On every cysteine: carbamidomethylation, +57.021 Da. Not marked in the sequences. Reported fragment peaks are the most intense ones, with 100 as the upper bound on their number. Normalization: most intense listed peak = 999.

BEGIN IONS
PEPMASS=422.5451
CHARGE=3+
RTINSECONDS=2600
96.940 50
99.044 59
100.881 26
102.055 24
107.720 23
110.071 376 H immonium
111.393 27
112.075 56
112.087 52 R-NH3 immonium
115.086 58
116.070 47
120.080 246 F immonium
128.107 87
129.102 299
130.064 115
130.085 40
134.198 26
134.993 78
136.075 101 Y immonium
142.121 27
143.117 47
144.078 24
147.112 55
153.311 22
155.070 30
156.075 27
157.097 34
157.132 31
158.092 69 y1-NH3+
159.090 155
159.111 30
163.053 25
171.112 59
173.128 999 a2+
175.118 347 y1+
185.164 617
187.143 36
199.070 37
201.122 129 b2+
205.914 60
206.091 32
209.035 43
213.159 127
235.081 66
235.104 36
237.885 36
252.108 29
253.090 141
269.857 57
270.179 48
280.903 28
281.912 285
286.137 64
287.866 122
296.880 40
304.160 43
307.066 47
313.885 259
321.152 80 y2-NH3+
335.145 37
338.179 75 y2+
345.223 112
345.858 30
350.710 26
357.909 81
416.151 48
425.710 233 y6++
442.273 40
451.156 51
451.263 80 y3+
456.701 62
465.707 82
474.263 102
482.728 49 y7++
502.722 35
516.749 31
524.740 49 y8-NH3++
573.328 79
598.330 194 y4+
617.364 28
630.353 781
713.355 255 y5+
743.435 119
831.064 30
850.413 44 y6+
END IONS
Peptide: SLTNHDFLYR
Conf.: 0.99
Mods: none | Elemental formula: C57H84N16O17 | Matched intensity: 38% | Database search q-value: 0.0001 | Source protein: Novel STAND NTPase 5 domain-containing protein (NITMOv2_0746, A0A0K2G995) | Neutral mass: 1264.613 Da | Order not fixed by the main ion series: S1-L2
Probably mixed in: VLGVELGR (2+, m/z 421.76): 213.159 b2+ | 270.179 b3+ | 345.223 y3+ | 474.263 y4+ | 573.328 y5+ | 630.353 y6+ | 743.435 y7+

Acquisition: Species: Nitrospira moscoviensis. Conditions of this sample: run type: fraction series; strain: M-1; genome: NZ_CP011801.1; material: cells; medium: NOB mineral salts medium with nitrite; setting: membrane bioreactor, steady state; extract: soluble protein fraction, high pH reversed-phase fractionated; fraction: high pH fraction 4. The digestion used trypsin. Instrument = Q Exactive.